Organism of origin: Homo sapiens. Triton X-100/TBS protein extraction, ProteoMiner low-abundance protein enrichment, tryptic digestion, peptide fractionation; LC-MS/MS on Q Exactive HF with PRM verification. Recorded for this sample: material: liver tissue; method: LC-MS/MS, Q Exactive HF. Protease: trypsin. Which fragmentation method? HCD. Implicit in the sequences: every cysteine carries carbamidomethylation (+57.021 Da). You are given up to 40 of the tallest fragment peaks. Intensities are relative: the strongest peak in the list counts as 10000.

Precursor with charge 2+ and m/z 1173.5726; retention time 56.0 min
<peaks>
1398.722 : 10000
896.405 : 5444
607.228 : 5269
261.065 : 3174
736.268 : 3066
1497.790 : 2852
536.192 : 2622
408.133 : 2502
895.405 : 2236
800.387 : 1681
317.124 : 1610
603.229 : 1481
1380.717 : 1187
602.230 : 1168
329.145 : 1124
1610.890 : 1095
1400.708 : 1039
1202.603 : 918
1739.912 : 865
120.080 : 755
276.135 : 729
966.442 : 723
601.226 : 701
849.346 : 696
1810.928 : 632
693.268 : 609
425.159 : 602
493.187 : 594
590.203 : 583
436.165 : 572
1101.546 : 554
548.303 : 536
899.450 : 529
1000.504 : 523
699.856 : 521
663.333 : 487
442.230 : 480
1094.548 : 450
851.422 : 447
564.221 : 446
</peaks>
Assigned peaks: {"y5": 548.303, "y6": 663.333, "y7": 800.387, "y8": 899.450, "y9": 1000.504, "y10": 1101.546, "y11": 1202.603, "y13": 1398.722, "y13²⁺": 699.856, "y14": 1497.790, "y15": 1610.890, "y16": 1739.912, "b2": 261.065, "b3": 408.133, "b4": 536.192, "b5": 607.228, "b6": 736.268, "b7": 849.346, "y13-H2O": 1380.717, "b5-NH3": 590.203, "int. FQ": 276.135, "int. QAE": 329.145, "int. CFQ": 436.165, "int. QAEI": 442.230, "imm. F": 120.080}
Leading candidate: [+43.0058]-GCFQAEIVPVTTTVHDDKGTK [99%]
Molecular formula: C100H160N28O35S; Calculated monoisotopic mass: 2345.1322 Da; Error: -0.6 ppm; Intensity explained: 70%; Taxon: Homo sapiens; Observed mass: 2345.131 Da; Stretches of unproven order: G1-C2, P9-V10, D17-K21